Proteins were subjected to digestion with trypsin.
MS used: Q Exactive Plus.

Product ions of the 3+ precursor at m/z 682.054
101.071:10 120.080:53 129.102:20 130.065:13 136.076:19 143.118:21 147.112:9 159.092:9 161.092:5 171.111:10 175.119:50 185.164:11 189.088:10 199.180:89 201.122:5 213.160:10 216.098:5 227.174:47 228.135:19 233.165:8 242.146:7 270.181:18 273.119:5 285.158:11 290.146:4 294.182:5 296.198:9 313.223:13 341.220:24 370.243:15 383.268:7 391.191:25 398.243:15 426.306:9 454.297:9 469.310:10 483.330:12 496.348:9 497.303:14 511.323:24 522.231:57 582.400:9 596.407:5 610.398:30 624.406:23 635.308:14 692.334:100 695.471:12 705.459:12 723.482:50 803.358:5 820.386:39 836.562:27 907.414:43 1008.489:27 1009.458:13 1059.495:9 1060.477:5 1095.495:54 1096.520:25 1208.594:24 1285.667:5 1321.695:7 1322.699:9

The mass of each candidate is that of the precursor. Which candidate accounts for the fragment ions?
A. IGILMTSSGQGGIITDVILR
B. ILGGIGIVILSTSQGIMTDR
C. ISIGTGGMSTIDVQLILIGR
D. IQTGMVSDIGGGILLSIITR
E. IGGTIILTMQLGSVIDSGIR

Option B, ILGGIGIVILSTSQGIMTDR.

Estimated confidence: almost certain
Ion assignments:
| m/z | ion |
|---|---|
| 692.334 | y6 |
| 199.180 | a2 |
| 522.231 | y4 |
| 1095.495 | y10 |
| 175.119 | y1 |
| 723.482 | b8 |
| 227.174 | b2 |
| 907.414 | y8 |
| 820.386 | y7 |
| 836.562 | b9 |
| 1008.489 | y9 |
| 391.191 | y3 |
| 1208.594 | y11 |
| 341.220 | b4 |
| 511.323 | b6 |
| 624.406 | b7 |
| 143.118 | internal LG-28 |
| 228.135 | internal LGG |
| 270.181 | internal GIV |
| 635.308 | y5 |
| 313.223 | a4 |
| 705.459 | b8-18 |
| 483.330 | a6 |
| 185.164 | internal IV-28 |
| 171.111 | internal LG |
| 189.088 | internal ST |
| 213.160 | internal IV |
| 101.071 | immonium Q |
| 454.297 | b5 |
| 1322.699 | y12 M+1 |
| 426.306 | a5 |
| 1321.695 | y12 |
| 216.098 | internal SQ |
| 201.122 | internal LS |
| 161.092 | internal ST-28 |
| 273.119 | y2-17 |
| 596.407 | a7 |
| 803.358 | y7-17 |
| 290.146 | y2 |